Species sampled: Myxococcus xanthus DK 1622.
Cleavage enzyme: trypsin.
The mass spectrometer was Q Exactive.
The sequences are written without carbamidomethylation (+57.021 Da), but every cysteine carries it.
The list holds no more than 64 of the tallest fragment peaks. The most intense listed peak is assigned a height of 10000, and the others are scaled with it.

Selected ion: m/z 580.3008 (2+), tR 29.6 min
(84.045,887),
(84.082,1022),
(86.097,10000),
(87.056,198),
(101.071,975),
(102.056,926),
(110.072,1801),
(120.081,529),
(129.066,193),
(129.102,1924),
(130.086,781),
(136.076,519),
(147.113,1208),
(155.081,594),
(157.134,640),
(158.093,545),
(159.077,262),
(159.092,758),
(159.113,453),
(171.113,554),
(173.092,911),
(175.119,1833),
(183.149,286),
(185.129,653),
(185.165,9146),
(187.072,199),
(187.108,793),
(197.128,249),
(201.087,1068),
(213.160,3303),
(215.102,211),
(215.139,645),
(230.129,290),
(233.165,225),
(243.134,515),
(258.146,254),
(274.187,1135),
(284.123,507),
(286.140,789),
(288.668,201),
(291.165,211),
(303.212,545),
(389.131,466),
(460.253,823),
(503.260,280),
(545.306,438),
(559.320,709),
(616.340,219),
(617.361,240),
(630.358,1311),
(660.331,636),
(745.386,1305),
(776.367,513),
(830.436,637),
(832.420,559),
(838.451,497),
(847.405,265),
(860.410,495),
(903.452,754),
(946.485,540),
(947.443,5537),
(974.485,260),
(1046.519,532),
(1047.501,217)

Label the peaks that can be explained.
y1 175.119
y2 274.187
y4 460.253
y5 559.320
y6 630.358
y7 745.386
y8 860.410
y9 947.443
y10 1046.519
b2 213.160
y1-17 158.093
a2 185.165
int. DA-28 159.077
int. VS-28 159.113
int. AV 171.113
int. DA 187.072
int. VS 187.108
int. DAV 286.140
int. SDDA 389.131
imm(E-18) 84.045
imm(L/I) 86.097
imm(E) 102.056

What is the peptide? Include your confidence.
LVSDDAVGEVR
Reliability: 99%